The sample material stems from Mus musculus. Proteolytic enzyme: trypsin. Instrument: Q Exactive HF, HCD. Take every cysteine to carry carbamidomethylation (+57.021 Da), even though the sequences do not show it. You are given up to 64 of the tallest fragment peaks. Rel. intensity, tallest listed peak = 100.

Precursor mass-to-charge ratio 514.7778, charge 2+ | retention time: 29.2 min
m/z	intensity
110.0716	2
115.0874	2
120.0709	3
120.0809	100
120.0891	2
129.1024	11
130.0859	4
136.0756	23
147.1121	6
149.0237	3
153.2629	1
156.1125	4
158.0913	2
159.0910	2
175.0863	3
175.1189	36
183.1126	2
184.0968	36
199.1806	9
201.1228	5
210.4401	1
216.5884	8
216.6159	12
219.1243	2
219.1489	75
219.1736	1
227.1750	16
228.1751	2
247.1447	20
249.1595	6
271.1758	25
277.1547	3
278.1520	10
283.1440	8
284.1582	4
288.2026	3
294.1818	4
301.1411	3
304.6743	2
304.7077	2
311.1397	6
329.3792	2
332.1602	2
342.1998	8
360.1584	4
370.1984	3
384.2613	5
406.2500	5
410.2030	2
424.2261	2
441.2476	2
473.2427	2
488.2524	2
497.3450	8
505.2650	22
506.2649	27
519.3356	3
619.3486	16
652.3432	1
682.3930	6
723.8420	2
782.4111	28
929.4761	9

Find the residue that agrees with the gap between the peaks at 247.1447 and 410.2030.
Subtraction gives 163.0583, which matches the residue mass of tyrosine (Y) (163.0633).

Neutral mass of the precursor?
Take the m/z, subtract 1.00728, multiply what remains by 2, and you get 1027.541 Da.

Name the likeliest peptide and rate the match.
VFYLK[Succinyl]MK
Match confidence: firm

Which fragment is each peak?
120.0809 -> imm. F, 129.1024 -> y(1)-18, 130.0859 -> y(1)-17, 136.0756 -> imm. Y, 147.1121 -> y(1), 219.1489 -> a(2), 247.1447 -> b(2), 249.1595 -> YL-28 internal, 277.1547 -> YL internal, 278.1520 -> y(2), 283.1440 -> FY-28 internal, 311.1397 -> FY internal, 332.1602 -> K[Succinyl]M-28 internal, 342.1998 -> LK[Succinyl] internal, 360.1584 -> K[Succinyl]M internal, 410.2030 -> b(3), 473.2427 -> LK[Succinyl]M internal, 488.2524 -> y(3)-18, 505.2650 -> YLK[Succinyl] internal, 506.2649 -> y(3), 619.3486 -> y(4), 782.4111 -> y(5), 929.4761 -> y(6)

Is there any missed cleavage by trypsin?
No missed cleavages.

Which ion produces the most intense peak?
m/z 120.0809 is assigned as imm. F, that is, the immonium ion of phenylalanine.